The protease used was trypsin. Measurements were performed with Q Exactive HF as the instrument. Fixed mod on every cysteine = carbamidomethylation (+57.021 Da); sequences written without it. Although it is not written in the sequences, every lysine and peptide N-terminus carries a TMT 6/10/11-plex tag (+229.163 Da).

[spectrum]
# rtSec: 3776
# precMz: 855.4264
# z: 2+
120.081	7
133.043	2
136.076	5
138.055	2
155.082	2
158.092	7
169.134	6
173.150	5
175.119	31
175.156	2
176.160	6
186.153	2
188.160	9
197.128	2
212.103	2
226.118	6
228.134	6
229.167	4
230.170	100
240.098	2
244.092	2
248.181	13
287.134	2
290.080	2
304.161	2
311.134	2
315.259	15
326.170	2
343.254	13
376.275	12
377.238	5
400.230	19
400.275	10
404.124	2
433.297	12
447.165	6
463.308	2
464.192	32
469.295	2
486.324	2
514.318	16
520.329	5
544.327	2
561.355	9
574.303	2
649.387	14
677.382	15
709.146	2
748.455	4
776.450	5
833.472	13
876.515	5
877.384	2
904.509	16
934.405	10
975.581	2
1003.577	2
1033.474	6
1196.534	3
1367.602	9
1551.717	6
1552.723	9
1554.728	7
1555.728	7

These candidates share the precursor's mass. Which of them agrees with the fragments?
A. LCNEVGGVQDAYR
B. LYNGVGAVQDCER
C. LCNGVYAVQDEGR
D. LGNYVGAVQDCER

D fits best.

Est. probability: 99%
What each peak is:
133.043: C(cam) immonium
136.076: Y immonium
158.092: y1-NH3
175.119: y1
228.134: internal VQ
230.170: intact tag
244.092: internal QD
287.134: y2-NH3
290.080: internal CE
304.161: y2
315.259: a1
343.254: b1
400.275: b2
404.124: internal QDC
447.165: y3-NH3
464.192: y3
486.324: a3
514.318: b3
649.387: a4
677.382: b4
748.455: a5
776.450: b5
833.472: b6
876.515: a7
877.384: y7
904.509: b7
934.405: y8
975.581: a8
1003.577: b8
1033.474: y9
1196.534: y10
1367.602: y12